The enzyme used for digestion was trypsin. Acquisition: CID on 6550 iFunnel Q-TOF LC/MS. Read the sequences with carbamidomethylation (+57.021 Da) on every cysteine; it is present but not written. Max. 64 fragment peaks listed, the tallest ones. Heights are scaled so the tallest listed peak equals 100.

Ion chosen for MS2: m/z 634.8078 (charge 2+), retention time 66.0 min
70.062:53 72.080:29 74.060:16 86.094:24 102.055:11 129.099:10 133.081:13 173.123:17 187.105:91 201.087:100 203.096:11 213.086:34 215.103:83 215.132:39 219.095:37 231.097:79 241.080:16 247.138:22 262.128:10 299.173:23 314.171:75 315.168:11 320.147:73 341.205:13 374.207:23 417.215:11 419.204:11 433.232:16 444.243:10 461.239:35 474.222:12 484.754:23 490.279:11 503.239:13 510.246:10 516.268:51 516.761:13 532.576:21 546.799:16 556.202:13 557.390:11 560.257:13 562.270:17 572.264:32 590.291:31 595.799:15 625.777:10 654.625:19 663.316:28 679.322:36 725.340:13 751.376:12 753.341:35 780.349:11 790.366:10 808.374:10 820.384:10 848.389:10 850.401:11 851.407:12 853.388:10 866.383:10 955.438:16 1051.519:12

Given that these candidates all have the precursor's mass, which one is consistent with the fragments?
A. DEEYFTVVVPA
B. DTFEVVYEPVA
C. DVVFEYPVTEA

C, that is, DVVFEYPVTEA. Matched ions (b and y): 1 for A, 0 for B and 12 for C.

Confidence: near certain, 99%
Peak annotations:
| m/z | ion |
|---|---|
| 219.095 | y2 |
| 320.147 | y3 |
| 516.268 | y5 |
| 679.322 | y6 |
| 808.374 | y7 |
| 955.438 | y8 |
| 215.103 | b2 |
| 314.171 | b3 |
| 461.239 | b4 |
| 590.291 | b5 |
| 753.341 | b6 |
| 850.401 | b7 |
| 201.087 | y2-H2O |
| 790.366 | y7-H2O |
| 572.264 | b5-H2O |
| 187.105 | a2 |
| 213.086 | int TE-H2O |
| 231.097 | int TE |
| 72.080 | imm. V |
| 74.060 | imm. T |
| 102.055 | imm. E |
| 851.407 | b7 iso1 |